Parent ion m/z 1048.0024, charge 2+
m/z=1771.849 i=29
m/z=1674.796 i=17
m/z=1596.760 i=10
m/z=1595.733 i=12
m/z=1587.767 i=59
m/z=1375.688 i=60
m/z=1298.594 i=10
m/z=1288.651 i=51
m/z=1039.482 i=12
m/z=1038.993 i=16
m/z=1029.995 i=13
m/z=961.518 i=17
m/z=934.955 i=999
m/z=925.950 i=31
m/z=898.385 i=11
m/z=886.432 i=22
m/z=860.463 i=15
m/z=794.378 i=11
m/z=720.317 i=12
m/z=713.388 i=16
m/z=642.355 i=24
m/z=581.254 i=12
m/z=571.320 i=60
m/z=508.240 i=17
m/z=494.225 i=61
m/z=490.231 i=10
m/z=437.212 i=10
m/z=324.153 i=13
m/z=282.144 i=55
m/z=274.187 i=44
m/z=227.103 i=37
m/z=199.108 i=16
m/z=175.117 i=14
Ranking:
1) PEPPSPDSPTETFAAPAEVR	secure, 99%
PTMs: none
Elemental formula: C92H139N23O33
Calculated mass: 2093.9906 Da
Bond coverage: 13 of 19
Source protein: Spindlin interactor and repressor of chromatin-binding protein (SPINDOC, Q9BUA3)
Precursor neutral mass: 2093.990 Da
Matched peaks: 175.117 is y1; 199.108 is a2; 227.103 is b2; 274.187 is y2; 282.144 is PPS internal; 324.153 is b3; 490.231 is b5-H2O; 494.225 is PPSPD internal; 508.240 is b5; 571.320 is y5; 581.254 is PPSPDS internal; 642.355 is y6; 713.388 is y7; 720.317 is b7; 794.378 is y15++; 860.463 is y8; 886.432 is y17++; 925.950 is y18-H2O++; 934.955 is y18++; 961.518 is y9; 1038.993 is precursor-H2O++; 1039.482 is precursor-NH3++; 1288.651 is y12; 1375.688 is y13; 1587.767 is y15; 1674.796 is y16; 1771.849 is y17

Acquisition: Sample species: Homo sapiens. Spectra were acquired by HCD fragmentation.